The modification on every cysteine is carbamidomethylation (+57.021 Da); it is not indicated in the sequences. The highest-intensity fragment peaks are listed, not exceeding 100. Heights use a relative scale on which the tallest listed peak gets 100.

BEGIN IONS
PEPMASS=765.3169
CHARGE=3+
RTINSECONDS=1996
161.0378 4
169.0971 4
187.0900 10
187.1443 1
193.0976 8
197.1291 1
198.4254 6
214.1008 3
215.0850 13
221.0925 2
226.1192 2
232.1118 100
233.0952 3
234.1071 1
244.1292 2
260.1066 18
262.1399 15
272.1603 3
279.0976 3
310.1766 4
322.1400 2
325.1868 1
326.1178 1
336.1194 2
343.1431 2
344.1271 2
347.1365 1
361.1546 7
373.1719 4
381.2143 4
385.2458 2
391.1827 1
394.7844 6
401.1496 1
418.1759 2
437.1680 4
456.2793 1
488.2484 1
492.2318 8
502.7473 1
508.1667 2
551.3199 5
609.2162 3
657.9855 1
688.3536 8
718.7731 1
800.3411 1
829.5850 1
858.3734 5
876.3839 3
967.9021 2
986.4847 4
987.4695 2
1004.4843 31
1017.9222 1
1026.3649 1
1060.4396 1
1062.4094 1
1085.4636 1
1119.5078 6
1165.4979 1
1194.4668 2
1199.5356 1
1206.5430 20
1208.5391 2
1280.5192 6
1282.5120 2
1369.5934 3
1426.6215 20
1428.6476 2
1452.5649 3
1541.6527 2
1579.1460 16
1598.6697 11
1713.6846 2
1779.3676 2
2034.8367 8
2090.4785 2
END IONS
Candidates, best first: {"CVTGYDGDGYSDCRPVTEDK": "99%"}
Modifications: only the fixed ones | Chemical formula: C93H140N26O38S2 | Matched intensity: 67% | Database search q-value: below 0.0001 | Observed mass: 2292.929 Da | Order not shown by the fragments: C1-V2, Y5-D6, G9-Y10, C13-R14, P15-V16, D19-K20
Fragment assignments: 187.0900 [y3-H2O++], 193.0976 [internal GY-CO], 197.1291 [internal PV], 221.0925 [internal GY], 232.1118 [a2], 244.1292 [y2-H2O], 260.1066 [b2], 262.1399 [y2], 279.0976 [internal YD], 322.1400 [internal TGY], 336.1194 [internal GYD], 343.1431 [b3-H2O], 361.1546 [b3], 373.1719 [y3-H2O], 391.1827 [y3], 418.1759 [b4], 437.1680 [internal TGYD], 492.2318 [y4], 502.7473 [y8++], 688.3536 [y6], 1004.4843 [y8], 1017.9222 [y18++], 1119.5078 [y9], 1206.5430 [y10], 1426.6215 [y12], 1541.6527 [y13], 1598.6697 [y14], 2034.8367 [y18]

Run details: The sample originates from Schistosoma mansoni. Sample details: material: esophageal fragment; time: adult, 45 days after mouse infection. Protein cleavage by trypsin.